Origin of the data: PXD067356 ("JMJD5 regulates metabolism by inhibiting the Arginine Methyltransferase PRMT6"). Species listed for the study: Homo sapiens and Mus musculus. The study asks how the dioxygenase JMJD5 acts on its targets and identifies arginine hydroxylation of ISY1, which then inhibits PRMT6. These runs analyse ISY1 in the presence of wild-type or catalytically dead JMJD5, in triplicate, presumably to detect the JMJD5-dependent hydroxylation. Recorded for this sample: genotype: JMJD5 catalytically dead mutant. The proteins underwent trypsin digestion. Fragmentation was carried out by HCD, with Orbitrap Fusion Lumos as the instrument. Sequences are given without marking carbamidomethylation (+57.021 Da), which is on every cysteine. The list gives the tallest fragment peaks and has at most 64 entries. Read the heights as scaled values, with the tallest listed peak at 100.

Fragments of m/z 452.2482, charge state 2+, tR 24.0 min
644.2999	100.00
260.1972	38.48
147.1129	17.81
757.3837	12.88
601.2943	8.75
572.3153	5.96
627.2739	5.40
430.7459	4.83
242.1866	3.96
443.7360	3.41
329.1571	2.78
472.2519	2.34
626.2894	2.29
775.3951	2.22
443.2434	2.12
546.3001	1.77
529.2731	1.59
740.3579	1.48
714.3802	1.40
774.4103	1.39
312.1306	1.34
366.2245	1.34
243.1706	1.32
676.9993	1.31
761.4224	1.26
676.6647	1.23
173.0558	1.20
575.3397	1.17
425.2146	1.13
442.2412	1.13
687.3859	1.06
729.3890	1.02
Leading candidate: KERDDLK
Conf.: confident
Close rivals: none in contention
Modifications: none
Elemental formula: C37H66N12O14
Calculated monoisotopic mass: 902.4821 Da
Intensity explained: 82%
Precursor neutral mass: 902.482 Da
Peak labels: {"147.1129": "y1", "242.1866": "y2-H2O", "243.1706": "y2-NH3", "260.1972": "y2", "443.2434": "parent-H2O(2+)", "443.7360": "parent-NH3(2+)", "529.2731": "b4", "626.2894": "b5-H2O", "627.2739": "b5-NH3", "644.2999": "b5", "729.3890": "a6", "740.3579": "b6-NH3", "757.3837": "b6", "775.3951": "y6"}